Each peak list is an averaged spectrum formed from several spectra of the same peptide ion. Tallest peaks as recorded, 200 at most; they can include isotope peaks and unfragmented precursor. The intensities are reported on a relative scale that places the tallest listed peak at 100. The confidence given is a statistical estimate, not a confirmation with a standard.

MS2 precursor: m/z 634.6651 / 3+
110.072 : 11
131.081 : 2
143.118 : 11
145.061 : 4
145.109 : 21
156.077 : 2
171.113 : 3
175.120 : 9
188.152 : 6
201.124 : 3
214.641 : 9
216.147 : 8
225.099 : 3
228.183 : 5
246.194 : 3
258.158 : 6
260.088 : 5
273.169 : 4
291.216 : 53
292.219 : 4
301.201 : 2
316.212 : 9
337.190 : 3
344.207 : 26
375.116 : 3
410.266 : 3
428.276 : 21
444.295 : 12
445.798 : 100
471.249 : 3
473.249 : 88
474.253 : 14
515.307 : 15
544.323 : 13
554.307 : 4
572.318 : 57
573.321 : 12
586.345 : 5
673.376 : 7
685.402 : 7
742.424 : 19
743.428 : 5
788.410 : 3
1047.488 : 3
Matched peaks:
immonium H	110.072
internal IG-CO	143.118
internal SG	145.061
intact tag	145.109
internal IG	171.113
a1	188.152
internal IS	201.124
y2(2+)	214.641
b1	216.147
internal SH	225.099
y3(2+)	258.158
internal SGD	260.088
b2	273.169
y1	291.216
y1 M+1	292.219
a3	316.212
y5(2+)	337.190
b3	344.207
internal SGDD	375.116
y2-H2O	410.266
y2	428.276
b4	473.249
b4 M+1	474.253
y3	515.307
a5	544.323
b5-H2O	554.307
b5	572.318
b5 M+1	573.321
y4	586.345
y5	673.376
b6	685.402
b7	742.424
b7 M+1	743.428
y6	788.410
y9	1047.488
Best hit: [iTRAQ4plex]-AGAEVIGISGDDSASHK[iTRAQ4plex] (prob. 0.99)
Modified residues: an iTRAQ 4-plex tag on the N-terminus and an iTRAQ 4-plex tag on K17; Bond coverage: 14 of 16; From protein: Peroxiredoxin Q, chloroplastic (PRXQ, Q9LU86); Residues: 128-144

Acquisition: The sample was prepared from Arabidopsis thaliana. MS2 fragmentation method: HCD.